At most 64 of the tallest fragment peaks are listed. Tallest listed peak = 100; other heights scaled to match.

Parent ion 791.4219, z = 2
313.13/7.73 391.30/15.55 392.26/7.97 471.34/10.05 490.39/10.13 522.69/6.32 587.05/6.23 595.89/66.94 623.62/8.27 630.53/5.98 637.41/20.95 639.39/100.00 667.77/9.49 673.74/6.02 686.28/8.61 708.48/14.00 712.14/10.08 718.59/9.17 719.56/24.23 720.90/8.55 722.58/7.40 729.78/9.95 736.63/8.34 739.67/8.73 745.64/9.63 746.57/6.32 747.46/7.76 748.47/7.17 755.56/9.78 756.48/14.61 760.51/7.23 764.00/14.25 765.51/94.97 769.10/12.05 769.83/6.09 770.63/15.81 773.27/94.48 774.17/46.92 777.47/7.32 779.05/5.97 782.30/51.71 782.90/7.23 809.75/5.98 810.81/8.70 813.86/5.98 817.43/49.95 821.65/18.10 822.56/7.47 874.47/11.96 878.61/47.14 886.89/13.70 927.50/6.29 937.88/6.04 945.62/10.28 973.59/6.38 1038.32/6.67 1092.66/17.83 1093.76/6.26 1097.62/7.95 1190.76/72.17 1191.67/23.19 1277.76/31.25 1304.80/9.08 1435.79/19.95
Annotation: {"391.30": "y3", "490.39": "y4", "637.41": "y5", "708.48": "y6", "765.51": "y7", "878.61": "y8", "1190.76": "y11", "595.89": "y11²⁺", "1277.76": "y12", "639.39": "y12²⁺", "720.90": "y13²⁺", "392.26": "b3", "817.43": "b7", "874.47": "b8", "945.62": "b9", "1092.66": "b10", "1304.80": "b12", "1435.79": "b13", "747.46": "y7-H2O", "587.05": "y11-H2O²⁺", "630.53": "y12-H2O²⁺", "712.14": "y13-H2O²⁺", "471.34": "b4-H2O", "686.28": "b6-H2O", "927.50": "b9-H2O", "782.30": "precursor-H2O²⁺"}
Leading candidate: [+27.9949]-LYSPSQIGAFVLMK
How sure: high, 85%
Competing matches: anything else [very low, 15%]
Mods: formylation on the N-terminus
Molecular formula: C74H116N16O20S
Theoretical neutral mass: 1580.8273 Da
Mass error: +1.3 ppm
Matched intensity: 59%
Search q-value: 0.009
From protein: Stress-70 protein, mitochondrial (HSPA9, P38646)
Organism: Homo sapiens
Observed mass: 1580.829 Da

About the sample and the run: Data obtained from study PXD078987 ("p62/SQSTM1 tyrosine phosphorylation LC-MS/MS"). Source organism: Homo sapiens. The study identifies tyrosine phosphorylation sites on p62/SQSTM1 introduced by the kinase Lck. Flag-p62 was co-expressed in HEK293T cells with either wild-type Lck or a kinase-dead Lck mutant (K273R), immunoprecipitated, and gel bands were analysed by LC-MS/MS. Recorded for this sample: strain: HEK293T; material: cells; genotype: Flag-p62 with kinase-dead Lck K273R overexpression; treatment: pervanadate; time: 24 h transfection, 20 min pervanadate; extract: anti-Flag immunoprecipitate, in-gel tryptic digest. Proteolysis was carried out with trypsin. The mass spectrometer used was LTQ Orbitrap Elite, with CID as the fragmentation method. Expect fragment mass errors of up to 0.5 m/z.